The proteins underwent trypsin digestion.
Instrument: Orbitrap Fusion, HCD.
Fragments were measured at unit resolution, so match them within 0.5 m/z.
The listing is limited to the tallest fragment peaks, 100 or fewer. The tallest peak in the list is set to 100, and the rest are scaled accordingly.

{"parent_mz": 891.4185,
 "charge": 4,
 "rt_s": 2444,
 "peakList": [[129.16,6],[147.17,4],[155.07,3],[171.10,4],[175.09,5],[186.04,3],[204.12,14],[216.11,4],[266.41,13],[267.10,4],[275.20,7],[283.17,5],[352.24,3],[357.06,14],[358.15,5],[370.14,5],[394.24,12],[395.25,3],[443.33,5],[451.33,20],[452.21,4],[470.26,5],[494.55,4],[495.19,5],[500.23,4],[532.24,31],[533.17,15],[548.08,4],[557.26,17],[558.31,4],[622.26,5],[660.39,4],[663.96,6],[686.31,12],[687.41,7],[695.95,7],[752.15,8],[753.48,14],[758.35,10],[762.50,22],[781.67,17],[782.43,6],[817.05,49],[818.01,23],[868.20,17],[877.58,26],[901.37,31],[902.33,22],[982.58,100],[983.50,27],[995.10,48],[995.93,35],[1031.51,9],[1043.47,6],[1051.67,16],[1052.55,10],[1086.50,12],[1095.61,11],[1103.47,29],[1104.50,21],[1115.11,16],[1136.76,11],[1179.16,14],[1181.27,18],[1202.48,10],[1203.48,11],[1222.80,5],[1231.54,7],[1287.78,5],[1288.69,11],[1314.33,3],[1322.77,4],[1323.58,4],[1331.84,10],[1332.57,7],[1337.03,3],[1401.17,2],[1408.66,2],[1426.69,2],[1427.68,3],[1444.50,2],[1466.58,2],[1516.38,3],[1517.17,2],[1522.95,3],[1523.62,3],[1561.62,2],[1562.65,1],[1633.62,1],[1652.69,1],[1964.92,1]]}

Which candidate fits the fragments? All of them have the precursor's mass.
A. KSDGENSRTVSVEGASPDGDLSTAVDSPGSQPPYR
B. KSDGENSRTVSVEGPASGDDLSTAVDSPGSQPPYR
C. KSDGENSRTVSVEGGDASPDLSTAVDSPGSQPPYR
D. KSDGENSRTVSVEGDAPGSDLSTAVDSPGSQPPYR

D

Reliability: 0.99
Interpreted peaks:
y1: 175.09
y4: 532.24
y5: 660.39
y8: 901.37
y8++: 451.33
y10: 1103.47
y11: 1202.48
y30++: 1523.62
b2: 216.11
b15: 1561.62
b16++: 817.05
b20++: 995.10
b21++: 1051.67
b24++: 1181.27
b27++: 1331.84
b29++: 1408.66
b31++: 1516.38
b4-H2O: 370.14
b5-NH3: 500.23
b23-H2O++: 1136.76
b27-H2O++: 1322.77
b15++ or b24-H2O+++: 781.67
y8 isotope: 902.33
y10 isotope: 1104.50
b15 isotope: 1562.65